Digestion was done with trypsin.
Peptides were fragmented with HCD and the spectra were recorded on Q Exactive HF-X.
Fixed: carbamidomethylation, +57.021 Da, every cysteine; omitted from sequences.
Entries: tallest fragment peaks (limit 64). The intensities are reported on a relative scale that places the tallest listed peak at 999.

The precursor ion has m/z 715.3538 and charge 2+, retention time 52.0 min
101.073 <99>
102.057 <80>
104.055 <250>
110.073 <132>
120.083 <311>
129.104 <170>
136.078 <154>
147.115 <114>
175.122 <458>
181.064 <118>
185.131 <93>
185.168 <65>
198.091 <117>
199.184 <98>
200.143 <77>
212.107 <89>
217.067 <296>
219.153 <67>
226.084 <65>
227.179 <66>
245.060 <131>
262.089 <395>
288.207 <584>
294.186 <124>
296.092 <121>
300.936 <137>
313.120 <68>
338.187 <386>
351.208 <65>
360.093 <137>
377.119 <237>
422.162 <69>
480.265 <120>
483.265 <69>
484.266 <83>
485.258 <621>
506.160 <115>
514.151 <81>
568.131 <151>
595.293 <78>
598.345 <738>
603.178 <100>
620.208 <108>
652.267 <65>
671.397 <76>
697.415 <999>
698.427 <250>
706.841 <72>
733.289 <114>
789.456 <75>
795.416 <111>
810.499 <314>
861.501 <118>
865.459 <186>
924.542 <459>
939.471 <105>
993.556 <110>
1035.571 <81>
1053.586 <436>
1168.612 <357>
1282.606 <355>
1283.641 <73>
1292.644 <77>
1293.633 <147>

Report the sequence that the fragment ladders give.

In neutral form, the 2+ precursor at m/z 715.3538 has a mass of 1428.693 Da.

We read the y series from the C-terminus, starting from water plus a proton (19.018):
y1 175.122: +156.104 = R
y2 338.187: +163.065 = Y
y3 485.258: +147.071 = F
y4 598.345: +113.087 = L/I
y5 697.415: +99.070 = V
y6 810.499: +113.084 = L/I
y7 924.542: +114.043 = N
y8 1053.586: +129.044 = E
y9 1168.612: +115.026 = D
Gap between the last y ion and the whole peptide (MH+): 261.09 = a gap that may be C(+57.02) + T, or M(+15.99) + N (this step gives no order)

b series read N-terminus first; origin at a proton (1.007):
b2 262.089: +261.082 = a gap that may be C(+57.02) + T, or M(+15.99) + N (this step gives no order)
b3 377.119: +115.030 = D
b4 506.160: +129.041 = E
b5 620.208: +114.048 = N
b6 733.289: +113.081 = L/I

Partial sequence: {261.082}DENLVLFYR. I and L are not distinguished.

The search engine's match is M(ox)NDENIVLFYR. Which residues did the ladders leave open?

- M(ox)N: calculated 261.078, observed 261.082
Total: 1428.671 Da calculated, 1428.693 Da from the precursor.

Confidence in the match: 0.99
Assignments: 175.12 -> y1 | 338.19 -> y2 | 485.26 -> y3 | 598.35 -> y4 | 697.42 -> y5 | 810.50 -> y6 | 924.54 -> y7 | 1053.59 -> y8 | 1168.61 -> y9 | 262.09 -> b2 | 377.12 -> b3 | 506.16 -> b4 | 620.21 -> b5 | 733.29 -> b6 | 1035.57 -> y8-H2O | 198.09 -> b2-CH4SO | 245.06 -> b2-NH3 | 313.12 -> b3-CH4SO | 360.09 -> b3-NH3 | 603.18 -> b5-NH3 | 706.84 -> p-NH3++ | 102.06 -> E immonium | 104.06 -> M immonium | 120.08 -> F immonium | 136.08 -> Y immonium